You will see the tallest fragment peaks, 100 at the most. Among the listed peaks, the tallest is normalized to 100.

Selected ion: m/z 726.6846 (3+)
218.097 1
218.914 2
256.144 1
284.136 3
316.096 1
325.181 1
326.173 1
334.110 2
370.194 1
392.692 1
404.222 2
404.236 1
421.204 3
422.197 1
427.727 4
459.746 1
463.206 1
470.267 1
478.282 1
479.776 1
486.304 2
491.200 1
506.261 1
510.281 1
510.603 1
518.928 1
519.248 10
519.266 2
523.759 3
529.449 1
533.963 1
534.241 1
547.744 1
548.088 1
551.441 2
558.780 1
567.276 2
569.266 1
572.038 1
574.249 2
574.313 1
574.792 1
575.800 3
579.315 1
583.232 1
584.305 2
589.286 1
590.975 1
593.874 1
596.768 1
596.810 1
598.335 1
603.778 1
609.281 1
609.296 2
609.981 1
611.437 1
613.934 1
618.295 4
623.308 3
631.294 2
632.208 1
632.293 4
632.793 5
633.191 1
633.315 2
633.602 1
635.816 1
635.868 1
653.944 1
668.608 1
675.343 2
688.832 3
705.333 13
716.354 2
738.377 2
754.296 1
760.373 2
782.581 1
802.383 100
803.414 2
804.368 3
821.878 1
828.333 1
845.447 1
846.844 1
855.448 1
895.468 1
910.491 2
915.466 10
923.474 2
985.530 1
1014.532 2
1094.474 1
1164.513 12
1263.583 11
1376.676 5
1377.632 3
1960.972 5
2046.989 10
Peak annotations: y4+ (404.222) | y5+ +D (519.248) | y6+ +W (705.333) | y7+ +P (802.383) | y8+ +L (915.466) | y9+ +V (1014.532) | y18+ (2046.989) | b3+ +MSD (334.110) | b6+ +PWH (754.296) | b10+ (1164.513) | b11+ +V (1263.583) | b11++ (632.293) | b12+ +L (1376.676) | b12++ (688.832) | y7-H2O++ (392.692) | b3-H2O+ (316.096) | int. PWHPEL (760.373) | b11++ M+1 (632.793)
Plausible peptides:
  MSDPWHPELAVLPWDATGR - 99%
Mods: none
Chemical formula: C99H144N26O28S
Calculated mass: 2177.0364 Da
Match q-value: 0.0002
Precursor neutral mass: 2177.032 Da
Residues the ladder does not order: S2-D3, P4-H6, P7-A10, A16-R19

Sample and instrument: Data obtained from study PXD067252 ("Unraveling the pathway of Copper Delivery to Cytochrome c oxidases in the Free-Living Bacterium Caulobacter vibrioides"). The sample is from Caulobacter vibrioides NA1000. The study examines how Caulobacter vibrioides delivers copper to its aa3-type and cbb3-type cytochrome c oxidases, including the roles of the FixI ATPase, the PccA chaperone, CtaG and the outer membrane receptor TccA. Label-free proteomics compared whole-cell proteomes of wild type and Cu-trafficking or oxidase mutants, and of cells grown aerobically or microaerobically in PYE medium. Cleavage enzyme: trypsin. The experiment used timsTOF Pro as its mass spectrometer.